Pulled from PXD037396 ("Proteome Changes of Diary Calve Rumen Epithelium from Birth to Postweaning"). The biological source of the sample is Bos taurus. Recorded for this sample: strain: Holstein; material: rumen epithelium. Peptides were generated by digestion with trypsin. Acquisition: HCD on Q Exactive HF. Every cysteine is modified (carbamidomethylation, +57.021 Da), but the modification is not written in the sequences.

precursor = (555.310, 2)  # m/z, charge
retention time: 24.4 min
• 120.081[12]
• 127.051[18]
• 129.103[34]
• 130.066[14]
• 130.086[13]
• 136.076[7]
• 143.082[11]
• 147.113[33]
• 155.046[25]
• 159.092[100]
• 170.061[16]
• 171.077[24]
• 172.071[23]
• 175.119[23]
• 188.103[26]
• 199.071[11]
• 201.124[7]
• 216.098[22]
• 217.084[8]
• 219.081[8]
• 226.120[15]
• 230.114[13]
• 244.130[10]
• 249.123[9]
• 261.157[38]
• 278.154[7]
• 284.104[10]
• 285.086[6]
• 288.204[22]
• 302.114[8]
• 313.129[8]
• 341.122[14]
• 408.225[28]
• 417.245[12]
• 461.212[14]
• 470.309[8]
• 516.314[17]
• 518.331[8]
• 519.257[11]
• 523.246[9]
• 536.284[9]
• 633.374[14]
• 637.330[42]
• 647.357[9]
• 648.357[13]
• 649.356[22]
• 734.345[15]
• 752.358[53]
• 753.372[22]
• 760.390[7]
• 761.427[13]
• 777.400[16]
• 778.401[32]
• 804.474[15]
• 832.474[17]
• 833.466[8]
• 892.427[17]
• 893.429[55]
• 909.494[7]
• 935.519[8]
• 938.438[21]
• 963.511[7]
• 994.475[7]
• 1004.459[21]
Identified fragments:
* 147.113 = y1 +K
* 278.154 = y2 +M
* 470.309 = b4
* 633.374 = b5 +Y
* 761.427 = b6 +Q
* 832.474 = b7 +A
* 963.511 = b8 +M
* 129.103 = y1-H2O
* 130.086 = y1-NH3
* 408.225 = b7-NH3++
* 804.474 = a7
* 935.519 = a8
* 136.076 = immonium Y
Suggested sequence: RLSLYQAMK
Reliability: 0.90
Modifications: none; Chemical formula: C49H84N14O13S; Matched intensity: 18%; Source protein: Epiplakin 1 (EPPK1, A0A3Q1LMV9); Location: 943-951; Observed mass: 1108.605 Da; Residues whose order the peaks leave open: R1-L4